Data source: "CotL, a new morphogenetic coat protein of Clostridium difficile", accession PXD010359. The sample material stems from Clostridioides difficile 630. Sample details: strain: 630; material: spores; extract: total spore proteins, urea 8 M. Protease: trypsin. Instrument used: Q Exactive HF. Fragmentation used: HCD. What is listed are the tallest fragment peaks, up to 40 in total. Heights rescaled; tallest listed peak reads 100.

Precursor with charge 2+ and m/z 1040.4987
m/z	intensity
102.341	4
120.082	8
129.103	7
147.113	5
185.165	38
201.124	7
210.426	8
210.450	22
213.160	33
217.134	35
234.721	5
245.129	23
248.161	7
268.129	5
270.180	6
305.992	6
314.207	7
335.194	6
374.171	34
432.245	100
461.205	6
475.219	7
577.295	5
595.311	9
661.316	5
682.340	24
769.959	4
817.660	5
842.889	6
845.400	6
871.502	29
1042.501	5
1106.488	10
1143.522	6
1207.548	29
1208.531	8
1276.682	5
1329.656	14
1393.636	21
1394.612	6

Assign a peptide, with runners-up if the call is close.
LVTPFESVTNM(ox)YSYPSTK
Est. probability: 99%

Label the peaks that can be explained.
432.245 y4 | 185.165 a2 | 217.134 internal PF-CO | 374.171 internal PFE | 213.160 b2 | 1207.548 y10 | 682.340 y6 | 245.129 internal PF | 1393.636 y12 | 1106.488 y9 | 595.311 y5 | 120.082 Imm-F | 129.103 y1-H2O | 475.219 internal TPFE | 201.124 internal VT | 248.161 y2 | 314.207 b3 | 461.205 internal PFES | 845.400 y7 | 335.194 y3 | 577.295 y5-H2O | 147.113 y1

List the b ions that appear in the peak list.
b2 and b3.